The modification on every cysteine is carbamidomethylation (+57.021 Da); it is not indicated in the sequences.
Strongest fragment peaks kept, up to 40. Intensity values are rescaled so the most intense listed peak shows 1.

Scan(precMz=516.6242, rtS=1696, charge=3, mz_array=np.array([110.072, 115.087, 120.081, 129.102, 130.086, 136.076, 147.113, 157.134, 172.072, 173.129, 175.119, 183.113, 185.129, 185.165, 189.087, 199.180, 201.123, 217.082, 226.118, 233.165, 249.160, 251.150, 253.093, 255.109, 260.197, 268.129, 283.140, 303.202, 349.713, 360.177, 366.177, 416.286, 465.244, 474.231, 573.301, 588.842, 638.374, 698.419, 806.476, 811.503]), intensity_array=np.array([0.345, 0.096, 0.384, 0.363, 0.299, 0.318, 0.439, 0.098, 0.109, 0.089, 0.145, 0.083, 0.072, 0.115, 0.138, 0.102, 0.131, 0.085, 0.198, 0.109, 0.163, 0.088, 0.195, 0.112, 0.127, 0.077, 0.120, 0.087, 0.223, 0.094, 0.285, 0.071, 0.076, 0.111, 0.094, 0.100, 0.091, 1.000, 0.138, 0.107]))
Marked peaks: 147.113: y1 +K | 303.202: y3 +GV | 416.286: y4 +I | 698.419: y7 +PAN | 349.713: y7++ | 811.503: y8 +I | 588.842: y11++ +IDH | 638.374: y12++ +V | 172.072: b2 +NG | 129.102: y1-H2O | 130.086: y1-NH3 | 255.109: b3-H2O | 360.177: b7-H2O++ | 465.244: b9-H2O++ | 173.129: int. TV-CO | 183.113: int. TV-H2O | 201.123: int. TV | 251.150: int. HI | 253.093: int. DH | 283.140: int. PAN | 366.177: int. IDH | 110.072: imm(H)
Rank 1: NGTVIDHIPANIGVK (confident)
Calculated monoisotopic mass: 1546.8467 Da
Error: +2.6 ppm
Bonds covered: 8 of 14
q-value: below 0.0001
Order not shown by the fragments: N1-G2, I5-H7, P9-N11, G13-V14

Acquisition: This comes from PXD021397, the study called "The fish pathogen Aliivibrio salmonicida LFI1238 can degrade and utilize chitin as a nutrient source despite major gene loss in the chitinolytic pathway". Sample: Aliivibrio salmonicida LFI1238. Sample conditions: strain: LFI1238; medium: minimal medium with 1% beta-chitin as sole carbon source; time: mid-exponential phase. Enzyme: trypsin. The instrument in this experiment was Q Exactive; ions were fragmented by HCD.